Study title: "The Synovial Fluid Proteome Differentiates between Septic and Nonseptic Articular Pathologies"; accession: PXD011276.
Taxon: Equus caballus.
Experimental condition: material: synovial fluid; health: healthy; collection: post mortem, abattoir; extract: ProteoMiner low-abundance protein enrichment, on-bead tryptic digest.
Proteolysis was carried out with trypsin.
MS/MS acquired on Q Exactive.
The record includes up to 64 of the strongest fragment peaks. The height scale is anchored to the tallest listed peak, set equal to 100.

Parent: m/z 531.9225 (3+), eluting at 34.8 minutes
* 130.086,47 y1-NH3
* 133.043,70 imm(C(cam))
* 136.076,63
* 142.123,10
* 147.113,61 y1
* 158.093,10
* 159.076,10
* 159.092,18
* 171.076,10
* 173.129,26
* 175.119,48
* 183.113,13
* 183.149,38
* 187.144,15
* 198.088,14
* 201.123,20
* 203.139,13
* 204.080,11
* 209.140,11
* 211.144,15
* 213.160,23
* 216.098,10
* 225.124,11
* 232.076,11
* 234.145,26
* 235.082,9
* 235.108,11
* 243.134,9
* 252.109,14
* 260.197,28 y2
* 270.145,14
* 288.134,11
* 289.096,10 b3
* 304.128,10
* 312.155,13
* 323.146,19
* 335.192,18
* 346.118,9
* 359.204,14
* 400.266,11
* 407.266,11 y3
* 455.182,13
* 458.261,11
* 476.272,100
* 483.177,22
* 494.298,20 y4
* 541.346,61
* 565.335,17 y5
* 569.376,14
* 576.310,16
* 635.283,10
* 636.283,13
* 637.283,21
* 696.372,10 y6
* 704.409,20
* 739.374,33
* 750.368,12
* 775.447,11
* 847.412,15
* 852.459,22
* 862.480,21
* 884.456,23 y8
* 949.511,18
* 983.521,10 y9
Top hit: GAC[Carbamidomethyl]ANHVSTMASFLK, confident
Modified residues: carbamidomethylation on C3 | Chemical formula: C67H108N20O21S2 | Theoretical neutral mass: 1592.7439 Da | Matched intensity: 23% | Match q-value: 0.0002 | Source protein: Drebrin-like protein (DBNL, A0A5F5PJ10) | Neutral mass: 1592.746 Da | Residues whose order the peaks leave open: G1-C3, A4-H6, S8-T9